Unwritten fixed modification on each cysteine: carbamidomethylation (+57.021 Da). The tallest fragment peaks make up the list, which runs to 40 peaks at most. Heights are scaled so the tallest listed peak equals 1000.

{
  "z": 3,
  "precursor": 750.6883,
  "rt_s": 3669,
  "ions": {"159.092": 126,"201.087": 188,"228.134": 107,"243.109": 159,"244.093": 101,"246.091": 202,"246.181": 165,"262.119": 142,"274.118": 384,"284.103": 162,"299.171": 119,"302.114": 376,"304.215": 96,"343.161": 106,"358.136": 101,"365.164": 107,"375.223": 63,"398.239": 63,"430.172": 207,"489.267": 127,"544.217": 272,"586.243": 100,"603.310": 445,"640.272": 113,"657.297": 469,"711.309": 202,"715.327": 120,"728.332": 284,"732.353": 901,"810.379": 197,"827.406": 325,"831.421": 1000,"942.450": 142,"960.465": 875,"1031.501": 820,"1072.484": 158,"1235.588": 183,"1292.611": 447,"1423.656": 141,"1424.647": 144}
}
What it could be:
1. DWQNIAVMGGFAEVENNEVK | 0.99
Modified residues: none; Chemical formula: C98H148N26O33S; Explained intensity: 97%; Bonds covered: 17 of 19; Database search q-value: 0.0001
Fragment matches: 831.421 y7, 732.353 y6, 960.465 y8, 1031.501 y9, 657.297 b5, 1292.611 y12, 603.310 y5, 274.118 a2, 302.114 b2, 827.406 b7, 728.332 b6, 544.217 b4, 430.172 b3, 246.091 internal MGG, 711.309 b6-17, 810.379 b7-17, 201.087 internal AE, 1235.588 y11, 246.181 y2, 284.103 b2-18, 243.109 internal QN, 1072.484 b10, 1424.647 y13 13C, 942.450 y8-18, 262.119 internal GGF, 1423.656 y13, 489.267 y4, 159.092 imm. W, 715.327 y6-17, 299.171 internal NIA, 640.272 b5-17, 228.134 internal NI, 343.161 internal VEN, 358.136 internal ENN, 244.093 internal EN, 398.239 internal NIAV, 375.223 y3

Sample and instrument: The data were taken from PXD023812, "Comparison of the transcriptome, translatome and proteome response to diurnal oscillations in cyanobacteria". Derived from Synechocystis sp. PCC 6803 substr. GT-I. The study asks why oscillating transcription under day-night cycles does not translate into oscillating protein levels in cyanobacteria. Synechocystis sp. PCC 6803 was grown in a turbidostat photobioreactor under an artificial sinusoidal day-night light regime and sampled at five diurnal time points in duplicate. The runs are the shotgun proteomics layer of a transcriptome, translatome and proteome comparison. Sample conditions: strain: PCC 6803 substrain GT-I; material: cells; medium: BG-11; setting: turbidostat photobioreactor, artificial day-night light regime, 7% CO2. Protease for the digest: trypsin. Fragmentation was carried out by HCD, with Q Exactive HF as the instrument.